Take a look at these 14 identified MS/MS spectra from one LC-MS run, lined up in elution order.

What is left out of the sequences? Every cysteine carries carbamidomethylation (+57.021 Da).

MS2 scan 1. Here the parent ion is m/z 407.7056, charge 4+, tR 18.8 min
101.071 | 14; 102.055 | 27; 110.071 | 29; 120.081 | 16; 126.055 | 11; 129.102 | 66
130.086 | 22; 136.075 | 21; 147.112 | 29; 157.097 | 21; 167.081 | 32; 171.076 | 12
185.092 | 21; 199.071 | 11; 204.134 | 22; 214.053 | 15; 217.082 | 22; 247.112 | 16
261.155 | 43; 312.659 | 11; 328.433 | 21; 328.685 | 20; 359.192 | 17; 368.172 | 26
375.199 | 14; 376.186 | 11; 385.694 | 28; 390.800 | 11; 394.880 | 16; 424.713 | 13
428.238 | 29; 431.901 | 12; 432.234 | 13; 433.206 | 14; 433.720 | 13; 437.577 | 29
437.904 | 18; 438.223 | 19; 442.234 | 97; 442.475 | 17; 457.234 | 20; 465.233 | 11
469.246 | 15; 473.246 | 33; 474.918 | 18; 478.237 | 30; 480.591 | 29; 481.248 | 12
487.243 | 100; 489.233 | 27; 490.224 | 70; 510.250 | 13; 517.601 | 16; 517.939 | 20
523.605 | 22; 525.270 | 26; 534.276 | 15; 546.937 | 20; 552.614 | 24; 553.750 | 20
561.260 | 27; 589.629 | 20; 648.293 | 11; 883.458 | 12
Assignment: KGRSPDELPSAGGDGGK
P(correct): 99%
Peak annotations: 442.234: b8^2+; 490.224: y6; 129.102: y1-H2O; 261.155: y3; 147.112: y1; 385.694: b7^2+; 102.055: immonium E; 561.260: y7; 525.270: b10-H2O^2+; 204.134: y2; 130.086: y1-NH3; 534.276: b10^2+; 433.206: y5; 433.720: b8-NH3^2+; 883.458: b8; 312.659: b6-NH3^2+; 376.186: y4; 648.293: y8

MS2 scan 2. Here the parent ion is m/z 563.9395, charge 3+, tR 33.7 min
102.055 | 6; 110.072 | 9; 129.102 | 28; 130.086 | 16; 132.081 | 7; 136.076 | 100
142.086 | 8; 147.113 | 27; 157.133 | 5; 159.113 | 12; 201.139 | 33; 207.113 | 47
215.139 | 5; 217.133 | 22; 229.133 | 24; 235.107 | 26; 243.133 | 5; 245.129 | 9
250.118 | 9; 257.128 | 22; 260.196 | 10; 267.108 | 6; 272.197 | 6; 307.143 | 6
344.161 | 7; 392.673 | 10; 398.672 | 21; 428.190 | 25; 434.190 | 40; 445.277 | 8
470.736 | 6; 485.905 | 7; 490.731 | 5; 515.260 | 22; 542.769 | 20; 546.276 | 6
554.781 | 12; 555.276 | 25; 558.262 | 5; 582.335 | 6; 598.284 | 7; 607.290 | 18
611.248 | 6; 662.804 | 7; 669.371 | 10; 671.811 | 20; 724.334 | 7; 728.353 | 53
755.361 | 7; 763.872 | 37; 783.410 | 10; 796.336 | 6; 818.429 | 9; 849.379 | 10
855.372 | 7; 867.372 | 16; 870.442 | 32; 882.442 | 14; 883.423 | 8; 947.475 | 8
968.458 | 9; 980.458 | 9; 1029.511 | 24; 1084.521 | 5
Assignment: YALEEHENQRLCK
P(correct): 99%
Peak annotations: 136.076: immonium Y; 728.353: y11^2+; 207.113: a2; 763.872: y12^2+; 129.102: y1-H2O; 147.113: y1; 235.107: b2; 671.811: y10^2+; 542.769: y8^2+; 607.290: y9^2+; 130.086: y1-NH3; 110.072: immonium H; 818.429: y6; 947.475: y7; 598.284: y9-H2O^2+; 662.804: y10-H2O^2+; 755.361: y12-NH3^2+; 485.905: y11^3+; 102.055: immonium E; 307.143: y2; 267.108: internal EH; 215.139: internal LE-CO; 558.262: precursor-NH3^3+; 243.133: internal LE; 1084.521: y8

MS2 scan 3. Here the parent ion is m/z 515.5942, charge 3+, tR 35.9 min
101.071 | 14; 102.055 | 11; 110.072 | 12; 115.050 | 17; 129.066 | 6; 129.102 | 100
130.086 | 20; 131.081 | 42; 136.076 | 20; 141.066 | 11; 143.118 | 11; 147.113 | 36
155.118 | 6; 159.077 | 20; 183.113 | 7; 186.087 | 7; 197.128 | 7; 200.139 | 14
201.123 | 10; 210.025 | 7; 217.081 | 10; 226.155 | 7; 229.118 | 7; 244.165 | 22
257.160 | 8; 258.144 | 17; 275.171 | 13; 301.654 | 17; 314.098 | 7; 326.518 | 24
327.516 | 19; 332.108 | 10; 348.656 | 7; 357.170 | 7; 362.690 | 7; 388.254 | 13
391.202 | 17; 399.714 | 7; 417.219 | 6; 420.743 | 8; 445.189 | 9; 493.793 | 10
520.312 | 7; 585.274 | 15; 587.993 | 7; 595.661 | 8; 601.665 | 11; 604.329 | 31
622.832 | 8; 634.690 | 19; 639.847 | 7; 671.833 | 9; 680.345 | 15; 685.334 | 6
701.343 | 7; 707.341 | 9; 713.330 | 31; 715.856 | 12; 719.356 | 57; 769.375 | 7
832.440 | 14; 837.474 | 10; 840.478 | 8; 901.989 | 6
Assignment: GGADRQQLDSELQK
P(correct): 99%
Peak annotations: 129.102: y1-H2O; 719.356: y6; 147.113: y1; 604.329: y5; 713.330: b7; 130.086: y1-NH3; 258.144: y2-NH3; 115.050: b2; 680.345: y11^2+; 585.274: b6; 832.440: y7; 101.071: immonium Q; 388.254: y3; 275.171: y2; 102.055: immonium E; 332.108: internal DSE; 445.189: internal LDSE; 671.833: y11-NH3^2+; 622.832: y10^2+; 257.160: y2-H2O; 186.087: b3; 701.343: y6-H2O; 357.170: b7^2+; 314.098: internal DSE-H2O; 348.656: b7-NH3^2+; 685.334: a7

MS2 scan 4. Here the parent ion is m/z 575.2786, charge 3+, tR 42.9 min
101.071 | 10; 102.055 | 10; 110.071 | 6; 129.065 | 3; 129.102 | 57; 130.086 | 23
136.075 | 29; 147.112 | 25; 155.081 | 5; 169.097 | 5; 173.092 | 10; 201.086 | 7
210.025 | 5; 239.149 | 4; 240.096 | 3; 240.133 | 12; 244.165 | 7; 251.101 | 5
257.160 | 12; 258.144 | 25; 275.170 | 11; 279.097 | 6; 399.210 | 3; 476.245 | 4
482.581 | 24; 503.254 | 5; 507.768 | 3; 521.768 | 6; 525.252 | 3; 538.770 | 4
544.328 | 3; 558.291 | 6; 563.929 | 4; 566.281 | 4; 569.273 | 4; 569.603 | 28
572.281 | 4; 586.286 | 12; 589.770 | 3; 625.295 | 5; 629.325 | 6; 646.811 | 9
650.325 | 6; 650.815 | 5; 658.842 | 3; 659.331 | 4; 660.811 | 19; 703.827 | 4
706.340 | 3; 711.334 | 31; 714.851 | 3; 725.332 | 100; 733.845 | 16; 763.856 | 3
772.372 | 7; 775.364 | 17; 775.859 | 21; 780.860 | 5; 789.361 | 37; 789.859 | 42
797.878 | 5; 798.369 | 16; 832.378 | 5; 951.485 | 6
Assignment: YDEERSLREAAEQK
P(correct): 99%
Peak annotations: 725.332: b12^2+; 129.102: y1-H2O; 789.859: b13^2+ isotope; 789.361: b13^2+; 136.075: immonium Y; 569.603: precursor-NH3^3+; 258.144: y2-NH3; 147.112: y1; 482.581: y12^3+; 130.086: y1-NH3; 660.811: b11^2+; 257.160: y2-H2O; 275.170: y2; 101.071: immonium Q; 173.092: internal EA-CO; 102.055: immonium E; 772.372: y13-NH3^2+; 201.086: internal EA; 279.097: b2; 625.295: b10^2+; 251.101: a2; 569.273: precursor-H2O^3+; 525.252: b8^2+; 589.770: b9^2+; 714.851: y12-NH3^2+; 507.768: y9-NH3^2+; 658.842: y11^2+

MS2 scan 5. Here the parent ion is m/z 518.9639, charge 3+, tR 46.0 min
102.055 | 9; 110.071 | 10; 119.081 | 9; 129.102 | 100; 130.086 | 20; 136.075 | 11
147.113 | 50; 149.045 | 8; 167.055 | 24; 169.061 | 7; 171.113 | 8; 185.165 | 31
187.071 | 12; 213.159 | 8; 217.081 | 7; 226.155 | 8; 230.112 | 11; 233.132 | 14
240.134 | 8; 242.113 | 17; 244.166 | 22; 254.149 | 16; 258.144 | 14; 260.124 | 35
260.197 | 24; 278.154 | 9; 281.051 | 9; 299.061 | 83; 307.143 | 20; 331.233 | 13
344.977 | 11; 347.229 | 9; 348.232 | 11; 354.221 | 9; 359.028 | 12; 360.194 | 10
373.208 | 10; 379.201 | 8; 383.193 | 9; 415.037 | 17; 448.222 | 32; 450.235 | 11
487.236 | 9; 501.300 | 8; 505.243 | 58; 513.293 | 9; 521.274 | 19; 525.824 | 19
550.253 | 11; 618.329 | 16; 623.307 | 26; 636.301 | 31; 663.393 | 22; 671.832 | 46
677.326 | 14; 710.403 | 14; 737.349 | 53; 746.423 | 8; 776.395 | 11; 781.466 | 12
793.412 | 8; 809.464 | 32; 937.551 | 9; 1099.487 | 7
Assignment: TQARPVGVKIPTCK
P(correct): 99%
Peak annotations: 129.102: y1-H2O; 505.243: y4; 147.113: y1; 809.464: b8; 663.393: y12^2+; 130.086: y1-NH3; 307.143: y2; 525.824: b10^2+; 254.149: internal PVG; 618.329: y5; 710.403: b7; 781.466: a8; 230.112: b2; 513.293: precursor-NH3^3+; 487.236: y4-H2O; 937.551: b9; 501.300: y9^2+; 746.423: y6
Another precursor seems to contribute: EGITDAATMK, 2+, precursor 518.75. Ions: 187.071: b2; 278.154: y2; 379.201: y3; 450.235: y4; 521.274: y5; 636.301: y6; 737.349: y7

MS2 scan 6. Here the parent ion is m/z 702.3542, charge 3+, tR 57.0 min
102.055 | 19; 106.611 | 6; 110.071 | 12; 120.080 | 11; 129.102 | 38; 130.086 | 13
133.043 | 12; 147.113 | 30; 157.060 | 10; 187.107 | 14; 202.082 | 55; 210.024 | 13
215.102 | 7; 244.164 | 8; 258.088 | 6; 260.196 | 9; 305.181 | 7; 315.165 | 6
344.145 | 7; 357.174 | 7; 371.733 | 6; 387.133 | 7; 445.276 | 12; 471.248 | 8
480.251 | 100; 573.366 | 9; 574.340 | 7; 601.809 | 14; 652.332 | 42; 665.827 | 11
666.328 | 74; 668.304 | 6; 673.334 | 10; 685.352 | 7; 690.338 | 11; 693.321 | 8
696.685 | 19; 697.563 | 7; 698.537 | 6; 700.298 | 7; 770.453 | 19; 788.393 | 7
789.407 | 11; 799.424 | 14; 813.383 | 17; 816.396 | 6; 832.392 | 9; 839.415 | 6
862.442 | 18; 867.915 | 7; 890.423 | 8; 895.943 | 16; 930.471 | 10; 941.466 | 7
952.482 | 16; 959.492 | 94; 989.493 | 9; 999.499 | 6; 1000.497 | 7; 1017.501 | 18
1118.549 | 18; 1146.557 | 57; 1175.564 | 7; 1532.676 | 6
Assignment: SNIIRSVCSEPCEKGQIK
P(correct): 99%
Peak annotations: 480.251: y8^2+; 959.492: y8; 1146.557: b10; 202.082: b2; 129.102: y1-H2O; 147.113: y1; 696.685: precursor-NH3^3+; 102.055: immonium E; 770.453: b7; 862.442: y7; 1017.501: b9; 895.943: y15^2+; 952.482: y16^2+; 187.107: internal SV; 130.086: y1-NH3; 445.276: y4; 133.043: immonium C(cam); 930.471: b8; 260.196: y2; 573.366: y5; 471.248: y8-H2O^2+; 693.321: b12-H2O^2+; 387.133: internal EPC; 1175.564: y10; 1000.497: b9-NH3; 999.499: b9-H2O; 258.088: internal PC; 315.165: b3; 839.415: y14^2+; 1532.676: b13; 668.304: y11^2+

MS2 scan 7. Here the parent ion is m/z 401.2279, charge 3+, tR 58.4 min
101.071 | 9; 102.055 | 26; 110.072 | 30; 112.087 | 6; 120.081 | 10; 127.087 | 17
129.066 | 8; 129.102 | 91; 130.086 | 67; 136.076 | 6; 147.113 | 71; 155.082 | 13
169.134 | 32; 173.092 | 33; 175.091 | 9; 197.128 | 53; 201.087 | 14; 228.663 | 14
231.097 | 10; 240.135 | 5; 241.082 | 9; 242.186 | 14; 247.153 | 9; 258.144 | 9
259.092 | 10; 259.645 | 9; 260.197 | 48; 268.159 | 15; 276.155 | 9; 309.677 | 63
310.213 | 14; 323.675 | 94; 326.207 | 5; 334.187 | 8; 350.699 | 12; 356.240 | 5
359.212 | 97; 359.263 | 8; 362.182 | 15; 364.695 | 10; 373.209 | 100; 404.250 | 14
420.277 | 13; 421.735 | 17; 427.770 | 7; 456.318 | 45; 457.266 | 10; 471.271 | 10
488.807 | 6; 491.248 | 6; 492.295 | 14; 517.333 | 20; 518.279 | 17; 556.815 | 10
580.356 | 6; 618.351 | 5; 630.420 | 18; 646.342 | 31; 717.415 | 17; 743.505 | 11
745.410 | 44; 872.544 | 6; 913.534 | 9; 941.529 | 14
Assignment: AEEELLLKEK
P(correct): 99%
Peak annotations: 129.102: y1-H2O; 147.113: y1; 130.086: y1-NH3; 173.092: a2; 102.055: immonium E; 517.333: y4; 630.420: y5; 492.295: y8-H2O^2+; 201.087: b2; 404.250: y3; 743.505: y6; 556.815: y9-H2O^2+; 276.155: y2; 258.144: y2-H2O; 427.770: y7-H2O^2+; 872.544: y7

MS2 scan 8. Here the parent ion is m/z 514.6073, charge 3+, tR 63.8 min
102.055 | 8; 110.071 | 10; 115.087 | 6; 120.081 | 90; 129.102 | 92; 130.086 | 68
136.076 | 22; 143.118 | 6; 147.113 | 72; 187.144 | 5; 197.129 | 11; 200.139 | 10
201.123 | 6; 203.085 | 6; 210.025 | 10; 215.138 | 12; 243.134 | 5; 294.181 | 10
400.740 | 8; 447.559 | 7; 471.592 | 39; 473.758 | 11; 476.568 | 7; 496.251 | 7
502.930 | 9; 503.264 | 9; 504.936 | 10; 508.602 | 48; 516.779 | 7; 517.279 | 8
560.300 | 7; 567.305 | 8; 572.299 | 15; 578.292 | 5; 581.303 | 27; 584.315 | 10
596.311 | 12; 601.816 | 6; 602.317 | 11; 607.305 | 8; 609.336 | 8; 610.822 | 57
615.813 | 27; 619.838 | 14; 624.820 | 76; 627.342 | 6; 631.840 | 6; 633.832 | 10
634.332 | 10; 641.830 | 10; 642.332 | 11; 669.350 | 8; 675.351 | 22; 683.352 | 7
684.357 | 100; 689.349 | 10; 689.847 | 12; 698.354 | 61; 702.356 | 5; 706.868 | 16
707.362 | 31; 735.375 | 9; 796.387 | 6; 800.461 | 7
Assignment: ELRDIYRSQSFK
P(correct): 99%
Peak annotations: 129.102: y1-H2O; 120.081: immonium F; 624.820: b10^2+; 147.113: y1; 130.086: y1-NH3; 698.354: b11^2+; 508.602: precursor-H2O^3+; 471.592: y11^3+; 615.813: b10-H2O^2+; 581.303: b9^2+; 136.076: immonium Y; 689.847: b11-NH3^2+; 215.138: a2; 473.758: b7^2+; 642.332: y10-NH3^2+ isotope; 689.349: b11-H2O^2+; 294.181: y2; 641.830: y10-NH3^2+; 735.375: y6-NH3; 102.055: a1; 517.279: b8^2+; 609.336: b5-H2O; 496.251: b4-H2O; 627.342: b5; 243.134: b2; 578.292: y5-H2O

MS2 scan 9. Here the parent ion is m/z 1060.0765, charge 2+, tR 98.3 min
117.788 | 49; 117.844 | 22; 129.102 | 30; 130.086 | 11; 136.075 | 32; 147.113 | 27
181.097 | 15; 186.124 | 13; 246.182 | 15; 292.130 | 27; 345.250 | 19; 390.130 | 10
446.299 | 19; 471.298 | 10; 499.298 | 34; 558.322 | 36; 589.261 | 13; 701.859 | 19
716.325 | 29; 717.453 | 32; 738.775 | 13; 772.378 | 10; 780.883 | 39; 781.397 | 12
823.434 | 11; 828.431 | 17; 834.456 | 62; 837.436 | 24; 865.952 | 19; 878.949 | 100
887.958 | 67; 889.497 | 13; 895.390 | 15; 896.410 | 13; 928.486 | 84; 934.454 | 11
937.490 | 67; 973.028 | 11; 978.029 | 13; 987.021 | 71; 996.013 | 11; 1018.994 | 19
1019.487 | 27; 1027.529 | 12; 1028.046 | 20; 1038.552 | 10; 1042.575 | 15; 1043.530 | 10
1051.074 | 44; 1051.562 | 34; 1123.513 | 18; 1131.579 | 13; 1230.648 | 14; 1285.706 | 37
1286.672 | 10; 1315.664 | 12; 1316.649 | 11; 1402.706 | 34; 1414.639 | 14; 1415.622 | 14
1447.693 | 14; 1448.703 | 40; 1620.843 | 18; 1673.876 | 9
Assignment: GRVSVPTHPEAVGDASLTVVK
P(correct): 99%
Peak annotations: 878.949: b18-H2O^2+; 928.486: b19-H2O^2+; 987.021: b20^2+; 887.958: b18^2+; 937.490: b19^2+; 834.456: b8; 1051.074: precursor-H2O^2+; 780.883: b16^2+; 1285.706: y13; 1402.706: b14; 1051.562: precursor-NH3^2+; 499.298: b5; 717.453: y7; 129.102: y1-H2O; 147.113: y1; 837.436: b17^2+; 345.250: y3; 701.859: b14^2+; 446.299: y4; 1620.843: y16; 828.431: b17-H2O^2+; 1042.575: y11-NH3; 246.182: y2; 1230.648: b12; 889.497: y9; 978.029: b20-H2O^2+; 1131.579: b11; 130.086: y1-NH3; 772.378: b16-NH3^2+; 1043.530: b10-NH3; 1673.876: b17

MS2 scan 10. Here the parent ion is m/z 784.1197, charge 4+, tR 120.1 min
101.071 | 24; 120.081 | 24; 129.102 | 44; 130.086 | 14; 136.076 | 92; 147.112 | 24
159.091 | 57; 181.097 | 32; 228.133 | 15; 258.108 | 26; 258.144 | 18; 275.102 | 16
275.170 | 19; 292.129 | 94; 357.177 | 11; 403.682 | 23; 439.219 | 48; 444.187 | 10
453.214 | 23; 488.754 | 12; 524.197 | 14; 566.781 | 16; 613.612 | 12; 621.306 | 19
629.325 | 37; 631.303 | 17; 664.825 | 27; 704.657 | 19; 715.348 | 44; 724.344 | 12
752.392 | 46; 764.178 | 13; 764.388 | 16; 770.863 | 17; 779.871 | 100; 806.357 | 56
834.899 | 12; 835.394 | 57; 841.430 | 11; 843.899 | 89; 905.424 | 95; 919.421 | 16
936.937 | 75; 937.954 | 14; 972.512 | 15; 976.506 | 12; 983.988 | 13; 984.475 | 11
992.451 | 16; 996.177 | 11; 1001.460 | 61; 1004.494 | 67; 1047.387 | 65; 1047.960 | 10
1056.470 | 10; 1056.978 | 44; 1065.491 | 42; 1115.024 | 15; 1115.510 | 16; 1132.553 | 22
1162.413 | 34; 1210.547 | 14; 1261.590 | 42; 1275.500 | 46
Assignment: YWRGQDVVQEWQETSPTREEPAGEQK
P(correct): 99%
Peak annotations: 779.871: y14^2+; 905.424: b7; 136.076: immonium Y; 843.899: y15^2+; 936.937: y16^2+; 1004.494: b8; 1001.460: y17^2+; 159.091: immonium W; 835.394: y15-NH3^2+; 806.357: b6; 1056.978: y18-NH3^2+; 715.348: y13^2+; 129.102: y1-H2O; 1261.590: b10; 1065.491: y18^2+; 629.325: y6; 664.825: y12^2+; 258.108: internal QE; 101.071: immonium Q; 147.112: y1; 403.682: b6^2+; 453.214: b7^2+; 1132.553: b9; 275.170: y2; 621.306: y11^2+; 258.144: y2-NH3; 631.303: b10^2+; 770.863: y14-H2O^2+; 992.451: y17-H2O^2+; 566.781: b9^2+; 228.133: internal VQ; 1115.024: y19^2+; 130.086: y1-NH3; 724.344: b11^2+; 834.899: y15-H2O^2+; 357.177: internal VQE; 444.187: internal QEW

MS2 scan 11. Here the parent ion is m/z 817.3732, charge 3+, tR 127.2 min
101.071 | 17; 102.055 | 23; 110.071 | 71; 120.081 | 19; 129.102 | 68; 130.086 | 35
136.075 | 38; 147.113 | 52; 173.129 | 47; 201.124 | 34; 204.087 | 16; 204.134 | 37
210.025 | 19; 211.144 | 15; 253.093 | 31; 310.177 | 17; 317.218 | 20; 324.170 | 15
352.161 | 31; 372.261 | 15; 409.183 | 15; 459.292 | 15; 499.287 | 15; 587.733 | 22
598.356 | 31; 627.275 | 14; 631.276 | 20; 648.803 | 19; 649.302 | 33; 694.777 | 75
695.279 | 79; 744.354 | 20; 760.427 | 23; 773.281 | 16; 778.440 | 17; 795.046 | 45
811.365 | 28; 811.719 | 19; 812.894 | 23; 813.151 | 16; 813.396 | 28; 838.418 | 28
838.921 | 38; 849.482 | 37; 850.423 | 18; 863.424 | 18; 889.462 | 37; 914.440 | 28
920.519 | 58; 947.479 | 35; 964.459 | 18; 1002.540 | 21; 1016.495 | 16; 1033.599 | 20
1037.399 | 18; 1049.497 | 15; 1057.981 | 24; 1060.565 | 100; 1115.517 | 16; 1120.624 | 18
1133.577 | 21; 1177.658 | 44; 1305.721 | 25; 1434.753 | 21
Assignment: DHFGLEGDEESTMLEDSVSPKK
P(correct): 90%
Peak annotations: 110.071: immonium H; 129.102: y1-H2O; 147.113: y1; 889.462: y8; 130.086: y1-NH3; 253.093: b2; 811.365: precursor-H2O^3+; 102.055: immonium E; 1133.577: y10; 1002.540: y9; 120.081: immonium F; 372.261: y3; 459.292: y4

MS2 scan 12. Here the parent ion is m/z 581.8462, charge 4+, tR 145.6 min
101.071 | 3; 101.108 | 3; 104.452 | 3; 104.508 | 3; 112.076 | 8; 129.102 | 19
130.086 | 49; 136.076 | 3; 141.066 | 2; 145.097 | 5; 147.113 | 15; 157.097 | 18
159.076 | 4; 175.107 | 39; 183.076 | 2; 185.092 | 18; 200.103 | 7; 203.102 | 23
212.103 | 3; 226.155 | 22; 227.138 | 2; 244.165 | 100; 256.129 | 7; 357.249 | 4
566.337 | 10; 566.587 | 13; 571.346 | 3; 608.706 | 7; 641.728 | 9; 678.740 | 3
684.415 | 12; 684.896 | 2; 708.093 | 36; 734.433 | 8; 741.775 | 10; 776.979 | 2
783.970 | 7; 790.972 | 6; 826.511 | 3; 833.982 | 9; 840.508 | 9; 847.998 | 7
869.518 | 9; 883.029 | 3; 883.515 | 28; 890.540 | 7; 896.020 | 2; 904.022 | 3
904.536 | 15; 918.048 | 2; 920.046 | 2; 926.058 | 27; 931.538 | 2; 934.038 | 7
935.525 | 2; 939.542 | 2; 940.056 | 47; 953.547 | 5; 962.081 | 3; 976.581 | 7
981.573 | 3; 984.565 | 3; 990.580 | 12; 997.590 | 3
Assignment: TTAQVLIRFPMQRNLVVIPK
P(correct): 90%
Peak annotations: 244.165: y2; 130.086: y1-NH3; 175.107: a2; 708.093: y18^3+; 203.102: b2; 226.155: y2-H2O; 129.102: y1-H2O; 185.092: b2-H2O; 147.113: y1; 684.415: y17^3+; 741.775: y19^3+; 641.728: y16^3+; 256.129: b3-H2O; 200.103: internal AQ; 608.706: y15^3+; 357.249: y3; 101.071: immonium Q; 101.108: immonium K; 962.081: y16^2+; 984.565: b17^2+; 227.138: y2-NH3

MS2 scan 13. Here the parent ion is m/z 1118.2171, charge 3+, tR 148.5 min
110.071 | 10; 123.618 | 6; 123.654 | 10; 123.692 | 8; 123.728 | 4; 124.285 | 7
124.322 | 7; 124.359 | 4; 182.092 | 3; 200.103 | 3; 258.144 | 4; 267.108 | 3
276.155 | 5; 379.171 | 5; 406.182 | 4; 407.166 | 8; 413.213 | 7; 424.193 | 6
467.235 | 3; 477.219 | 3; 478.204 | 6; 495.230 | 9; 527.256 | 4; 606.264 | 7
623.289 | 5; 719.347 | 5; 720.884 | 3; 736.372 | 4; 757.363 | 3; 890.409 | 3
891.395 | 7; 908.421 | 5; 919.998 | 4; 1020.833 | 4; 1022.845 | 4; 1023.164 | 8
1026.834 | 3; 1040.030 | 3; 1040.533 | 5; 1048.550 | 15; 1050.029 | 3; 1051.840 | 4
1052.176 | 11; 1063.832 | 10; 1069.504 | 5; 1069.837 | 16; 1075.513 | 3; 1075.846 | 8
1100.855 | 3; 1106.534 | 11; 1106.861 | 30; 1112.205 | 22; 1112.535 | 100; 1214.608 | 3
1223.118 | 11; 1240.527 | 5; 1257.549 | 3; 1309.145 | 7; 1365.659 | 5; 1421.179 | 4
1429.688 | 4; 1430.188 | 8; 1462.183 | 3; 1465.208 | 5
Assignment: QASHAQLGDAYDQEIRELRATLEMVNHEK
P(correct): 90%
Peak annotations: 1112.535: precursor-NH3^3+; 1112.205: precursor-H2O^3+; 1048.550: y17^2+; 1223.118: y20^2+; 110.071: immonium H; 495.230: b5; 407.166: b4-NH3; 413.213: y3; 606.264: b6-NH3; 891.395: b9-NH3; 1309.145: y22^2+; 478.204: b5-NH3; 424.193: b4; 623.289: b6; 908.421: b9; 276.155: y2; 1040.533: y17-NH3^2+ isotope; 1240.527: b12-NH3; 719.347: b7-NH3; 736.372: b7; 406.182: b4-H2O; 527.256: y4; 258.144: y2-H2O; 1022.845: y26^3+; 919.998: y15^2+; 1040.030: y17-NH3^2+; 200.103: b2; 757.363: y6; 1257.549: b12; 477.219: b5-H2O; 890.409: b9-H2O; 267.108: internal HE; 467.235: a5; 182.092: b2-H2O; 720.884: y12^2+; 1214.608: y20-NH3^2+

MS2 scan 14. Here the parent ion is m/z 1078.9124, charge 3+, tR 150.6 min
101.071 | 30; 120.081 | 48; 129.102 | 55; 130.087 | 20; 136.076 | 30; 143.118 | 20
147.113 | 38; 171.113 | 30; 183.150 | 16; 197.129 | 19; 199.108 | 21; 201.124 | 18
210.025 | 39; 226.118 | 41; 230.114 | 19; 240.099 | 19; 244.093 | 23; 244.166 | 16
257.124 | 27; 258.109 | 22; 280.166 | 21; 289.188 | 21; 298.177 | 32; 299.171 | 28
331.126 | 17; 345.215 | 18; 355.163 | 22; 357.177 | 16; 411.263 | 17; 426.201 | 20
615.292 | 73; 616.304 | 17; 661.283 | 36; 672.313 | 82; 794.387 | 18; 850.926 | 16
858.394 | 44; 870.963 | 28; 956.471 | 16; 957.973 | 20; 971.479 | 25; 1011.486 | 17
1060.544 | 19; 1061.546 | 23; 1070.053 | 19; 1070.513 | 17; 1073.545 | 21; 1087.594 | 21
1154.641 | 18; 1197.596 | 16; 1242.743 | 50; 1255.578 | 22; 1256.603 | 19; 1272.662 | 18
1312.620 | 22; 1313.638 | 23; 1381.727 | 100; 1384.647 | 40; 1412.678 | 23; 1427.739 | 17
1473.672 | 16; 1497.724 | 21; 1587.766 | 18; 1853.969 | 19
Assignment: AVGQDTLLRSLLETNEIPSLILWGPPGCGK
P(correct): 90%
Peak annotations: 1381.727: y13; 672.313: y7; 615.292: y6; 129.102: y1-H2O; 858.394: y8; 147.113: y1; 298.177: internal IPS; 101.071: immonium Q; 171.113: b2; 870.963: b16^2+; 971.479: y9; 280.166: internal IPS-H2O; 143.118: a2; 130.087: y1-NH3; 1154.641: b11; 411.263: internal IPSL; 357.177: internal NEI

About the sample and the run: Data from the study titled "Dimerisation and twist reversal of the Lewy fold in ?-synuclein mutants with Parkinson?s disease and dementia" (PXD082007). The sample was prepared from Homo sapiens. Conditions of this sample: material: brain; extract: sarkosyl-insoluble fraction; clinical group: Parkinson's disease; method: label-free LC-MS/MS, Q Exactive Plus. The digest was prepared with trypsin. The method of fragmentation was HCD.